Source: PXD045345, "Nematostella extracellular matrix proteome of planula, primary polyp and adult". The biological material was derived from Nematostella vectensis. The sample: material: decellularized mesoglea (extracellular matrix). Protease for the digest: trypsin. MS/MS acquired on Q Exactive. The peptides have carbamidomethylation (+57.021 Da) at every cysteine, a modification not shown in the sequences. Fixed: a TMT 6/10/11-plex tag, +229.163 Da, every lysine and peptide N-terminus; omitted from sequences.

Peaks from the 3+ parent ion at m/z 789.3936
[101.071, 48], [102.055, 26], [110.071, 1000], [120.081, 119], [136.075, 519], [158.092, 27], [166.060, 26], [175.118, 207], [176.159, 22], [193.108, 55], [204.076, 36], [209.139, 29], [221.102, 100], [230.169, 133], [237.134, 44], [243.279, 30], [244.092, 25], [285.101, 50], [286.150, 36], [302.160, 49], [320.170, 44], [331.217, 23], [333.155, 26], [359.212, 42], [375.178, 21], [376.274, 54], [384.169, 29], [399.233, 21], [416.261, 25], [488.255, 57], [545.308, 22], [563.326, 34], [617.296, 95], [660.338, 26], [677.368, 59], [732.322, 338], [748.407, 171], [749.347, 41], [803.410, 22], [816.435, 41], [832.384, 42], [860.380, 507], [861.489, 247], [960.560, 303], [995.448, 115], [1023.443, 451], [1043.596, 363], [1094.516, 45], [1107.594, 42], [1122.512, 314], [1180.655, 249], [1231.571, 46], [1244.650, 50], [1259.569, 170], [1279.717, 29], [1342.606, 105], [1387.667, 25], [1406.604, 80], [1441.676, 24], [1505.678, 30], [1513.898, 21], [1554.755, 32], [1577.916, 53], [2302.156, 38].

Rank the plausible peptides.
EEEDQYVHM(ox)VIANFLQR
Probability correct: 0.99

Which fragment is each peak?
y1 175.118
y3 416.261
y4 563.326
y5 677.368
y6 748.407
y7 861.489
y8 960.560
y9 1107.594
y10 1244.650
b1 359.212
b2 488.255
b3 617.296
b4 732.322
b5 860.380
b6 1023.443
b7 1122.512
b8 1259.569
b9 1406.604
b10 1505.678
y1-NH3 158.092
y2-NH3 286.150
y3-NH3 399.233
y5-NH3 660.338
y9-CH4SO 1043.596
y10-CH4SO 1180.655
y11-CH4SO 1279.717
b9-CH4SO 1342.606
b10-CH4SO 1441.676
b11-CH4SO 1554.755
a1 331.217
a5 832.384
a6 995.448
a7 1094.516
a8 1231.571
int VH-CO 209.139
int VH 237.134
int DQ 244.092
int HM(ox) 285.101
int ANF 333.155
int VHM(ox) 384.169
imm. Q 101.071
imm. E 102.055
imm. H 110.071
imm. F 120.081
imm. Y 136.075
whole tag 230.169

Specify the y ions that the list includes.
y1, y3, y4, y5, y6, y7, y8, y9 and y10.

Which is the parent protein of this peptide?
TBC1 domain family member 23 (NEMVEDRAFT_v1g135301, A7SWI2), residues 376 to 392.

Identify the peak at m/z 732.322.
At m/z 732.322 the ion is b4, which denotes the first 4 residues (EEED), charge 1+.

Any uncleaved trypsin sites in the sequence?
It has none.